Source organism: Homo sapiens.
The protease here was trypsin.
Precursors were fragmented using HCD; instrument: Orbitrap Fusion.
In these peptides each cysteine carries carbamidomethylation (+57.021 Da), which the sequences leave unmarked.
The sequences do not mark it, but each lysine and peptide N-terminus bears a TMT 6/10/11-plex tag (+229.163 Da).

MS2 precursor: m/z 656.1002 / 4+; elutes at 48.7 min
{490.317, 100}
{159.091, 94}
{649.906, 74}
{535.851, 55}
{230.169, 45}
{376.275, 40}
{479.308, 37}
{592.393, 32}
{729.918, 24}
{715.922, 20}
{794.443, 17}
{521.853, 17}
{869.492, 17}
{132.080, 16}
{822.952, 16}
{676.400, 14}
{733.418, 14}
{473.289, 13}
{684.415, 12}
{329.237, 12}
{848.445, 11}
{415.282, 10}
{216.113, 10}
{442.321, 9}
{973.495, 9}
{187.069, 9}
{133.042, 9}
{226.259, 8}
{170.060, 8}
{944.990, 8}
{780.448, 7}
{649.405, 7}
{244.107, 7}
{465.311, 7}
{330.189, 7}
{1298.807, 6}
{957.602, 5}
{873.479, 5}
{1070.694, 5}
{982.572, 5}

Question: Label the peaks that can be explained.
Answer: y1 +K 376.275; y2 +N 490.317; y3 +W 676.400; y4 +G 733.418; y5 +D 848.445; b3++ +LKE 415.282; b4 +Q 957.602; b4++ 479.308; b5 +L 1070.694; b5++ 535.851; b6++ +L 592.393; b7 +D 1298.807; b7++ 649.906; b8++ +C 729.918; b9++ +E 794.443; b10++ +G 822.952; b12++ +ED 944.990; b13++ +G 973.495; y2-NH3 473.289; y3-NH3++ 330.189; internal GW-CO 216.113; internal GW 244.107; immonium C(cam) 133.042; immonium W 159.091; tag ion 230.169

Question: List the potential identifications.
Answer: LKEQLLDCEGEDGWNK
Conf.: almost certain, 99%

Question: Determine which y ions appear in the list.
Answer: y1, y2, y3, y4 and y5.